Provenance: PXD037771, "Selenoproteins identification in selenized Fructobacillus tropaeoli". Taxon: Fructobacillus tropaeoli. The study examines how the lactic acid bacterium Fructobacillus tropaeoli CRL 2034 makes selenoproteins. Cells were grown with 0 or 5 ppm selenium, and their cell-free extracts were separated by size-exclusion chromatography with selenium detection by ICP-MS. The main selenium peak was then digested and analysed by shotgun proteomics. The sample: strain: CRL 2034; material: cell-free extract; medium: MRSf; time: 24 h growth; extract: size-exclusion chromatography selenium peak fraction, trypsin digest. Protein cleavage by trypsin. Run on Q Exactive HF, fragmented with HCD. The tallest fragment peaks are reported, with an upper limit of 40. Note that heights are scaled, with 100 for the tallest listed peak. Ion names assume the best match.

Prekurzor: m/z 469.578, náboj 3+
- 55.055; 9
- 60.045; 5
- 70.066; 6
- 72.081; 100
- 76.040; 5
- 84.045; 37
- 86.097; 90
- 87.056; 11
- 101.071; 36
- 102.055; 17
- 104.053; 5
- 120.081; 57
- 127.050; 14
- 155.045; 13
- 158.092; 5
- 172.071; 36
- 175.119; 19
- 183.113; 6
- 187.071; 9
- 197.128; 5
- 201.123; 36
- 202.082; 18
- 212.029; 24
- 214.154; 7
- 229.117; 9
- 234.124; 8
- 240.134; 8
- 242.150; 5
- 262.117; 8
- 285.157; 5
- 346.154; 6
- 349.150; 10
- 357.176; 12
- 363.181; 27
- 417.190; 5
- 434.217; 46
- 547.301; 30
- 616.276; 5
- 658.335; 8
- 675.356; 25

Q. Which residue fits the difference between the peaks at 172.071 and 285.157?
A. The step is 113.086; leucine or isoleucine (L/I) has residue mass 113.084 and matches it.

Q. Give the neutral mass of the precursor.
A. Taking the proton mass 1.00728 off the m/z and then multiplying by 3 gives 1405.712 Da.

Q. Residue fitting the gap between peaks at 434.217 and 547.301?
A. A residue mass of 113.084, that of leucine or isoleucine (L/I), matches the observed gap of 113.084.

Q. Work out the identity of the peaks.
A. {"immonium S": 60.05, "immonium V": 72.08, "immonium Q-NH3": 84.05, "immonium L/I": 86.10, "immonium N": 87.06, "immonium Q": 101.07, "immonium M": 104.05, "immonium F": 120.08, "b2-NH3": 155.05, "y1-NH3": 158.09, "b2": 172.07, "y1": 175.12, "internal IS-H2O": 183.11, "internal IS": 201.12, "internal SN": 202.08, "internal QL-CO": 214.15, "internal NF-CO": 234.12, "internal QL": 242.15, "internal NF": 262.12, "b3": 285.16, "y3-NH3": 346.15, "internal SNF": 349.15, "y3": 363.18, "y4-NH3": 417.19, "y4": 434.22, "y5": 547.30, "b6-NH3": 616.28, "y6-NH3": 658.34, "y6": 675.36}

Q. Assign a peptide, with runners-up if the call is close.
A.
1. GNISNFVQLAGMR: firm, 99%